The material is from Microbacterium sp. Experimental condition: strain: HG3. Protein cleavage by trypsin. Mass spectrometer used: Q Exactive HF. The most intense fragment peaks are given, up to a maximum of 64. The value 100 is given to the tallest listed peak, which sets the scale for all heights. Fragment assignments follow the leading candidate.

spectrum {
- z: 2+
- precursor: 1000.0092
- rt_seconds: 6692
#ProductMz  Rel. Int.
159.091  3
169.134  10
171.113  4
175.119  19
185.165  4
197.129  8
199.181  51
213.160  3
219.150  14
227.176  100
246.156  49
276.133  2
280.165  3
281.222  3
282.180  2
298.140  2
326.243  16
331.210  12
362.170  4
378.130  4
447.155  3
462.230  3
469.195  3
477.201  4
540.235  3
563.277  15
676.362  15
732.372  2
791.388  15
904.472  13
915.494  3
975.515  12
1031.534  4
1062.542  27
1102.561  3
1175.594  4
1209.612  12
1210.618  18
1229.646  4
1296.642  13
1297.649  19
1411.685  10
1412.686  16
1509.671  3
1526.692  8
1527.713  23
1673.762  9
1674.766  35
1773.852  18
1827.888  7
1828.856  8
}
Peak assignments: 175.12 y1+ | 246.16 y2+ | 462.23 y4+ | 563.28 y5+ | 676.36 y6+ | 791.39 y7+ | 904.47 y8+ | 975.52 y9+ | 1062.54 y10+ | 1209.61 y11+ | 1296.64 y12+ | 1526.69 y14+ | 1673.76 y15+ | 227.18 b2+ | 326.24 b3+ | 1509.67 y14-NH3+ | 199.18 a2+ | 185.17 int LV-CO | 213.16 int LV | 362.17 int VFD | 378.13 int FDD | 477.20 int VFDD | 1210.62 y11+ M+1 | 1297.65 y12+ M+1
Peptide call: ILVFDDSFSALDLTTDAR
Probability correct: 0.99
Could also be: none close
Modified residues: none
Elemental formula: C89H139N21O31
Calculated monoisotopic mass: 1997.9946 Da
Backbone bonds with an ion: 14 of 17
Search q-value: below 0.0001
Observed mass: 1998.004 Da